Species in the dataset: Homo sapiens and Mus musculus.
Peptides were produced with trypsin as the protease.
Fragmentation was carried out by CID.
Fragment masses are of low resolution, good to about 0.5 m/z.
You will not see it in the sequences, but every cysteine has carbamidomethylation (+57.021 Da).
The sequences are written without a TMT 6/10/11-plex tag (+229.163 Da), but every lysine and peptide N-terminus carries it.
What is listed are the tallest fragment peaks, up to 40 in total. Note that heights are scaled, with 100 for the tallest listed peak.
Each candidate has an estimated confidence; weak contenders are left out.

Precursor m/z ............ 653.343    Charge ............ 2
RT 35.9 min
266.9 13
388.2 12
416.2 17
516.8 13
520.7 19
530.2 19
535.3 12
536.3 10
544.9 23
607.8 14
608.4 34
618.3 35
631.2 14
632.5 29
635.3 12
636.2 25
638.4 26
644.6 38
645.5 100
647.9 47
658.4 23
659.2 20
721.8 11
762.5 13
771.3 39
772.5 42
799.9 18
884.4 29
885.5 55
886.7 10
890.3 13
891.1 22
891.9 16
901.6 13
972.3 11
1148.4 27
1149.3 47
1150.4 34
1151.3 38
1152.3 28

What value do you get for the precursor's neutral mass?
In daltons, 1304.671, from (m/z − 1.00728) × 2.

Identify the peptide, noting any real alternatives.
{"GENQILSCR": 0.99}

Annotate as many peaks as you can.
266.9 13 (unassigned)
388.2 12 (a2)
416.2 17 (b2)
516.8 13 (unassigned)
520.7 19 (unassigned)
530.2 19 (b3)
535.3 12 (y4)
536.3 10 (unassigned)
544.9 23 (unassigned)
607.8 14 (unassigned)
608.4 34 (unassigned)
618.3 35 (unassigned)
631.2 14 (y5-17)
632.5 29 (unassigned)
635.3 12 (unassigned)
636.2 25 (unassigned)
638.4 26 (unassigned)
644.6 38 (precursor-18^2+)
645.5 100 (unassigned)
647.9 47 (unassigned)
658.4 23 (b4)
659.2 20 (unassigned)
721.8 11 (unassigned)
762.5 13 (unassigned)
771.3 39 (b5)
772.5 42 (unassigned)
799.9 18 (unassigned)
884.4 29 (b6)
885.5 55 (unassigned)
886.7 10 (unassigned)
890.3 13 (y7)
891.1 22 (unassigned)
891.9 16 (unassigned)
901.6 13 (unassigned)
972.3 11 (unassigned)
1148.4 27 (unassigned)
1149.3 47 (unassigned)
1150.4 34 (unassigned)
1151.3 38 (unassigned)
1152.3 28 (unassigned)

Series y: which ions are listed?
y4 and y7.

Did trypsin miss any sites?
None present.

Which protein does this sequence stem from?
Urea transporter 1 (Slc14a1, Q8VHL0, Mus musculus), residues 13 to 21.

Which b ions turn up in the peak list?
b2, b3, b4, b5 and b6.